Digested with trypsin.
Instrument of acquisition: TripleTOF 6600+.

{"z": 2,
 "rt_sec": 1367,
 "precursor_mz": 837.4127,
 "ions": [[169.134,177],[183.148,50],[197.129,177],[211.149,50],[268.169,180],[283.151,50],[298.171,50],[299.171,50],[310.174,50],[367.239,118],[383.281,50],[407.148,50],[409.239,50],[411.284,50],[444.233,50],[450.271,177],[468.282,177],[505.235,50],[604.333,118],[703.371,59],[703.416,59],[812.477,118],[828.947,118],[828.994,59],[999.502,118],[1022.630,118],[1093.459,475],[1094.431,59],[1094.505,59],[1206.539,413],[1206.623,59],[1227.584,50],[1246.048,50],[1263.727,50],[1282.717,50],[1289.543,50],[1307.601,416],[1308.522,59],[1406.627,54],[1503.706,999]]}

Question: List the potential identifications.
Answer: {"GLPVTIDC[+57.0215]DVVNTDR": "high"}

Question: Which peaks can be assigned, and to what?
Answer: 169.134 -> int(PV-CO); 197.129 -> int(PV); 268.169 -> b3; 367.239 -> b4; 450.271 -> b5-H2O; 468.282 -> b5; 505.235 -> y4; 703.371 -> y6; 1093.459 -> y9; 1206.539 -> y10; 1307.601 -> y11; 1503.706 -> y13

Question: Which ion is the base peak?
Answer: What appears at m/z 1503.706 is y13, namely the last 13 residues (PVTIDCDVVNTDR), charge 1+.

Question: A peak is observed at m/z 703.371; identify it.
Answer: The peak at m/z 703.371 is y6: the last 6 residues (VVNTDR), charge 1+.

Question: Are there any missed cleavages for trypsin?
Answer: The peptide contains none.

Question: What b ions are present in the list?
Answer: b3, b4 and b5.